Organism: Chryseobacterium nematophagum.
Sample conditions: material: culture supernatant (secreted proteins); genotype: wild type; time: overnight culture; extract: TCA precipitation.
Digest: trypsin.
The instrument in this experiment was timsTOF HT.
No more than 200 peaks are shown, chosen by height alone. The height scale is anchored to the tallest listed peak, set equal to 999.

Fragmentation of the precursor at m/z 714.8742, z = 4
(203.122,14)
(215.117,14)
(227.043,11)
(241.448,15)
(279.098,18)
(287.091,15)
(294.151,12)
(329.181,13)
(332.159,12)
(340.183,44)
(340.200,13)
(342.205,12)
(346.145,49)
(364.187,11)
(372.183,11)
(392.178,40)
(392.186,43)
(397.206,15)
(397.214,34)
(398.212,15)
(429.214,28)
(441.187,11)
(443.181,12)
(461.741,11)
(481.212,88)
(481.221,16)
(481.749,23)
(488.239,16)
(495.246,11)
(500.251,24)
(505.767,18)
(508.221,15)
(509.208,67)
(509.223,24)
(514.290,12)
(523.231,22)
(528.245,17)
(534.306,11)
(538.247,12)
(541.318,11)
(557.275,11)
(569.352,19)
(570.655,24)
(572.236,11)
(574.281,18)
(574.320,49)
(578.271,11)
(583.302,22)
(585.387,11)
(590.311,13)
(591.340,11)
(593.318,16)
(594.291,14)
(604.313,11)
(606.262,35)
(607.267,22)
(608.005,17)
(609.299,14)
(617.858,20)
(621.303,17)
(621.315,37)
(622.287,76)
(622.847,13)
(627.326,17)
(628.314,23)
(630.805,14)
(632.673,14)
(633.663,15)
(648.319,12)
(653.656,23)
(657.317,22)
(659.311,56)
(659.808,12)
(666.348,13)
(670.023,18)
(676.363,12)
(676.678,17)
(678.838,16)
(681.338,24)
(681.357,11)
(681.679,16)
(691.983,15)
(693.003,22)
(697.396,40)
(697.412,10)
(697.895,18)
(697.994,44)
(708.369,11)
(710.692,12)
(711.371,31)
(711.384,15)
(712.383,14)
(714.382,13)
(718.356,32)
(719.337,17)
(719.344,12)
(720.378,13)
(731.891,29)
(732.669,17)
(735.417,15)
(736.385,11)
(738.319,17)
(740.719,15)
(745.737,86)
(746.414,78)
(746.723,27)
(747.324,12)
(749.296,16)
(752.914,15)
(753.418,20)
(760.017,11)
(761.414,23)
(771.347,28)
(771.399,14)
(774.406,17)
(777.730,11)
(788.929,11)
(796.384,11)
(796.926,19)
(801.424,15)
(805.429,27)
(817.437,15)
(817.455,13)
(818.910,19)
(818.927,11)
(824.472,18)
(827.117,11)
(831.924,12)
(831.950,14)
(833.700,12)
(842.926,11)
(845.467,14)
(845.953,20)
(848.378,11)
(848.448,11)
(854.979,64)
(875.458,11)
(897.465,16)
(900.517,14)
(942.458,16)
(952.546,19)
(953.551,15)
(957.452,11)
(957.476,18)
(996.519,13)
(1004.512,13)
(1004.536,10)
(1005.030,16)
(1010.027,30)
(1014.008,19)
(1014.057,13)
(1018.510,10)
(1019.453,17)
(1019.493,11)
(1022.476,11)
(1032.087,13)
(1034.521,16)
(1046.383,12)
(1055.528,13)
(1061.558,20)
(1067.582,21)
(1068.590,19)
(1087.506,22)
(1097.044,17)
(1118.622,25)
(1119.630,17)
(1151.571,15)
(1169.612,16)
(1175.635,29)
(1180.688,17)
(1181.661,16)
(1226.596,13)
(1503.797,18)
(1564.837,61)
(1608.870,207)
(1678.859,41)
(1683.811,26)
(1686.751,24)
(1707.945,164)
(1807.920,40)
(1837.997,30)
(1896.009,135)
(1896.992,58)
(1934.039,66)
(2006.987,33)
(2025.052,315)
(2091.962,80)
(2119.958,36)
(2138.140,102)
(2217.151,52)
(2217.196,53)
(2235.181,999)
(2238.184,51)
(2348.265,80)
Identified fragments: 574.320 is y5 | 711.371 is y6 +H | 824.472 is y7 +I | 952.546 is y8 +K | 1067.582 is y9 +N(deam) | 534.306 is y9^2 | 1180.688 is y10 +L | 697.396 is y12^2 +NV | 761.414 is y13^2 +Q | 1608.870 is y14 +S | 1707.945 is y15 +V | 1896.009 is y17 +GM | 632.673 is y17^3 | 2025.052 is y18 +E | 2138.140 is y19 +I | 2235.181 is y20 +P | 745.737 is y20^3 | 2348.265 is y21 +I | 346.145 is b3 +MVN(deam) | 509.208 is b4 +Y | 622.287 is b5 +I | 719.337 is b6 +P | 1018.510 is b9 +IEG | 329.181 is y3-18 | 752.914 is y13-17^2 | 845.467 is y15-18^2 | 845.953 is y15-17^2 | 1004.512 is y18-17^2 | 2217.151 is y20-18 | 203.122 is a2 | 481.212 is a4 | 279.098 is int N(deam)Y | 397.206 is int PIEG | 697.895 is y12^2+i | 753.418 is y13-17^2+i | 953.551 is y8+i | 1068.590 is y9+i
Proposed sequence: MVN(deam)YIPIEGMVSQNVLN(deam)KIHNIEAK
Est. probability: 95%
Modifications: deamidation on N3 and deamidation on N17
Chemical formula: C126H206N32O39S2
Matched intensity: 48%
Backbone bonds with an ion: 17 of 24
Protein: DUF4403 family protein (D1632_02545, A0A3M7LI18)
Neutral mass: 2855.468 Da
Order taken from the database: M1-N3, N14-V15, N21-K25